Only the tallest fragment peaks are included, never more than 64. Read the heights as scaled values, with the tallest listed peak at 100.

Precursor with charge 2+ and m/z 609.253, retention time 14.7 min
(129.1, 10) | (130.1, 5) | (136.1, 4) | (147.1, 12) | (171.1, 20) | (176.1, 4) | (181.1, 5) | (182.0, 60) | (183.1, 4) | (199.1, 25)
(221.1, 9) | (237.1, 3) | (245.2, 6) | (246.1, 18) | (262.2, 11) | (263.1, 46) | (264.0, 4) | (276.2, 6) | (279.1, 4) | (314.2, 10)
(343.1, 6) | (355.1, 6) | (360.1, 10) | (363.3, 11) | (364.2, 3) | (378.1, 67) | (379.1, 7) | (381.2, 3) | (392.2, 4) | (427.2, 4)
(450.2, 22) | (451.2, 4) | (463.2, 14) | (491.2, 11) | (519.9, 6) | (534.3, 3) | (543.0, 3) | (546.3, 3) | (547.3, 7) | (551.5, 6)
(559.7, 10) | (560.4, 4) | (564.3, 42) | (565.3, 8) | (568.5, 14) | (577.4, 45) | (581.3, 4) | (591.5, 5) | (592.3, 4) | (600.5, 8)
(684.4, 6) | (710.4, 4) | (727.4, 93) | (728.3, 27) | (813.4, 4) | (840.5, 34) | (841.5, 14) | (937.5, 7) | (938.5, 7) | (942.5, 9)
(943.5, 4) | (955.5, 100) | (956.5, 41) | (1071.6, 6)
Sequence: DM(ox)DLYNSTDK - confident
Modifications: oxidation on M2; Chemical formula: C49H76N12O22S; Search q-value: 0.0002; Protein match: Uncharacterized protein (Ccel_3182, B8I0E6); Measured neutral mass: 1216.491 Da
Peaks accounted for: 955.5: y(8); 727.4: y(6); 378.1: b(3); 263.1: b(2); 564.3: y(5); 840.5: y(7); 728.3: y(6) isotope; 450.2: y(4); 246.1: b(2)-17; 841.5: y(7) isotope; 463.2: a(4); 147.1: y(1); 491.2: b(4); 262.2: y(2); 363.3: y(3); 360.1: b(3)-18; 129.1: y(1)-18; 600.5: p-18^2; 565.3: y(5) isotope; 379.1: b(3) isotope; 547.3: y(5)-17; 937.5: y(8)-18; 1071.6: b(9); 710.4: y(6)-17; 136.1: imm. Y; 451.2: y(4) isotope; 546.3: y(5)-18

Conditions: The sample was digested using trypsin. Peptides were fragmented with HCD and the spectra were recorded on LTQ Orbitrap Elite. Fragment m/z values are accurate only to about 0.5.